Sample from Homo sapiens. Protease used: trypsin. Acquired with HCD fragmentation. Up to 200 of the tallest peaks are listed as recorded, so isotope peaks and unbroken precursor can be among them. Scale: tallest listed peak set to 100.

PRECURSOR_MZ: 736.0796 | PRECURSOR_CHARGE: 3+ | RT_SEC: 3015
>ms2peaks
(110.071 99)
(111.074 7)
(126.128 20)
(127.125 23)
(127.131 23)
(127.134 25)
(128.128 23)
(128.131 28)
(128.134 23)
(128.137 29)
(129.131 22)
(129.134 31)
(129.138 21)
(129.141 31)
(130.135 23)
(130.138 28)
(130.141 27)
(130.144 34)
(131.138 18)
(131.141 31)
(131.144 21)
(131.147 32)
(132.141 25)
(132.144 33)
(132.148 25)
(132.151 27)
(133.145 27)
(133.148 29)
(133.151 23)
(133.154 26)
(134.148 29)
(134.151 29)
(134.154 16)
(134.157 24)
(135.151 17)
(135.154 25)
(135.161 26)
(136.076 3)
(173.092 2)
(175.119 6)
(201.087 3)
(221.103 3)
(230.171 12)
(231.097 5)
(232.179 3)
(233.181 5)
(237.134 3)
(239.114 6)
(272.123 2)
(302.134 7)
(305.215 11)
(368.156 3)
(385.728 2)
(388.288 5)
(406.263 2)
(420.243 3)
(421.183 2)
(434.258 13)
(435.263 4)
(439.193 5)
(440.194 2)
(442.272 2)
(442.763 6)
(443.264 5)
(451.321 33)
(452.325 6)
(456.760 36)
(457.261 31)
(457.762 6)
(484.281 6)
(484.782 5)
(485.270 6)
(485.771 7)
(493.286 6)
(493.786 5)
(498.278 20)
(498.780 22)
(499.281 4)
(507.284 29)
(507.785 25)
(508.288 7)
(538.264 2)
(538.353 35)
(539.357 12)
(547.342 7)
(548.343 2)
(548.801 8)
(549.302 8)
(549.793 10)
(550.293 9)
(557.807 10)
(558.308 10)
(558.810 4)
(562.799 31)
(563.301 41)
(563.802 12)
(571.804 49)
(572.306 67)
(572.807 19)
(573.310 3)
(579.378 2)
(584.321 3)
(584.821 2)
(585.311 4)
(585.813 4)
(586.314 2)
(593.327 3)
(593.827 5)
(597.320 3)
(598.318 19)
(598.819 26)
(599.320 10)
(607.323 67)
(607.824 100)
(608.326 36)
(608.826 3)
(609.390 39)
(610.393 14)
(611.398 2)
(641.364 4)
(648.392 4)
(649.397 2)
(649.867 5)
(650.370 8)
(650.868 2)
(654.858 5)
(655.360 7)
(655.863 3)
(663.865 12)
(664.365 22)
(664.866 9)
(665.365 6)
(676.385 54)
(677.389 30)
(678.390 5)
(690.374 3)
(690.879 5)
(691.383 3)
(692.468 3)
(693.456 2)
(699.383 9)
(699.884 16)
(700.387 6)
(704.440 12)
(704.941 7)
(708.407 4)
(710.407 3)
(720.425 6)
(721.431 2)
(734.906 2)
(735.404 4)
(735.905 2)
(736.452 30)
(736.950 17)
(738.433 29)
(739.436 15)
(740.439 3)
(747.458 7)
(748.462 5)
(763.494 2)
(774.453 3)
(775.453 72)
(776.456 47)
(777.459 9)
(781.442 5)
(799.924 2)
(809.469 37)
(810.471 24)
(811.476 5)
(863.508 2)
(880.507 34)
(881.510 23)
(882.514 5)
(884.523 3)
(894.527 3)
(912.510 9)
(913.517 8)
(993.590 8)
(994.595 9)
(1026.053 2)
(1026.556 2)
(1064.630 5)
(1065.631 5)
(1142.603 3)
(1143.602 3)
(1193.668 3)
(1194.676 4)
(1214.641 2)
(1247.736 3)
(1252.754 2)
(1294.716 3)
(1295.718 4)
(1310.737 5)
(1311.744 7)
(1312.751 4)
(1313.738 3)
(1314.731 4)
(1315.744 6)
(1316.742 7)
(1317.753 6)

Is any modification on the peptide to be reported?
Yes. To be listed: a TMTpro tag on the N-terminus and a TMTpro tag on K15.

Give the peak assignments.
m/z 451.321: y1
m/z 538.353: y2
m/z 609.390: y3
m/z 738.433: y4
m/z 809.469: y5
m/z 880.507: y6
m/z 993.590: y7
m/z 1064.630: y8
m/z 1193.668: y9
m/z 1294.716: y10
m/z 434.258: b1
m/z 547.342: b2
m/z 676.385: b3
m/z 775.453: b4
m/z 912.510: b5
m/z 456.760: b5^2+
m/z 507.284: b6^2+
m/z 1142.603: b7
m/z 571.804: b7^2+
m/z 607.323: b8^2+
m/z 663.865: b9^2+
m/z 699.383: b10^2+
m/z 720.425: y4-H2O
m/z 498.278: b6-H2O^2+
m/z 562.799: b7-H2O^2+
m/z 598.318: b8-H2O^2+
m/z 654.858: b9-H2O^2+
m/z 690.374: b10-H2O^2+
m/z 406.263: a1
m/z 648.392: a3
m/z 747.458: a4
m/z 884.523: a5
m/z 173.092: int. EA-CO
m/z 201.087: int. EA
m/z 221.103: int. HT-H2O
m/z 231.097: int. TE
m/z 237.134: int. VH
m/z 239.114: int. HT
m/z 272.123: int. AAE
m/z 302.134: int. TEA
m/z 368.156: int. HTE
m/z 439.193: int. HTEA
m/z 110.071: imm(H)
m/z 305.215: intact tag
m/z 126.128: reporter
m/z 127.125: reporter
m/z 127.131: reporter
m/z 127.134: reporter
m/z 128.128: reporter
m/z 128.131: reporter
m/z 128.134: reporter
m/z 128.137: reporter
m/z 129.131: reporter
m/z 129.134: reporter
m/z 129.138: reporter
m/z 129.141: reporter
m/z 130.135: reporter
m/z 130.138: reporter
m/z 130.141: reporter
m/z 130.144: reporter
m/z 131.138: reporter
m/z 131.141: reporter
m/z 131.144: reporter
m/z 131.147: reporter
m/z 132.141: reporter
m/z 132.144: reporter
m/z 132.148: reporter
m/z 132.151: reporter
m/z 133.145: reporter
m/z 133.148: reporter
m/z 133.151: reporter
m/z 133.154: reporter
m/z 134.148: reporter
m/z 134.151: reporter
m/z 134.154: reporter
m/z 134.157: reporter
m/z 135.151: reporter
m/z 135.154: reporter
m/z 135.161: reporter
m/z 111.074: imm(H) M+1
m/z 435.263: b1 M+1
m/z 440.194: int. HTEA M+1
m/z 452.325: y1 M+1
m/z 457.261: b5^2+ M+1
m/z 457.762: b5^2+ M+2
m/z 498.780: b6-H2O^2+ M+1
m/z 499.281: b6-H2O^2+ M+2
m/z 507.785: b6^2+ M+1
m/z 508.288: b6^2+ M+2
m/z 539.357: y2 M+1
m/z 548.343: b2 M+1
m/z 563.301: b7-H2O^2+ M+1
m/z 563.802: b7-H2O^2+ M+2
m/z 572.306: b7^2+ M+1
m/z 572.807: b7^2+ M+2
m/z 573.310: b7^2+ M+3
m/z 598.819: b8-H2O^2+ M+1
m/z 599.320: b8-H2O^2+ M+2
m/z 607.824: b8^2+ M+1
m/z 608.326: b8^2+ M+2
m/z 608.826: b8^2+ M+3
m/z 610.393: y3 M+1
m/z 611.398: y3 M+2
m/z 649.397: a3 M+1
m/z 655.360: b9-H2O^2+ M+1
m/z 655.863: b9-H2O^2+ M+2
m/z 677.389: b3 M+1
m/z 678.390: b3 M+2
m/z 721.431: y4-H2O M+1
m/z 739.436: y4 M+1
m/z 740.439: y4 M+2
m/z 748.462: a4 M+1
m/z 776.456: b4 M+1
m/z 777.459: b4 M+2
m/z 810.471: y5 M+1
m/z 811.476: y5 M+2
m/z 881.510: y6 M+1
m/z 882.514: y6 M+2
m/z 913.517: b5 M+1
m/z 994.595: y7 M+1
m/z 1065.631: y8 M+1
m/z 1143.602: b7 M+1
m/z 1194.676: y9 M+1
m/z 1295.718: y10 M+1

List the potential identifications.
(tmtpro)-ELEVHTEALAAEASK(tmtpro)
Match probability: 99%

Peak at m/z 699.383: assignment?
The ion b10^2+ accounts for m/z 699.383: the first 10 residues (ELEVHTEALA), charge 2+.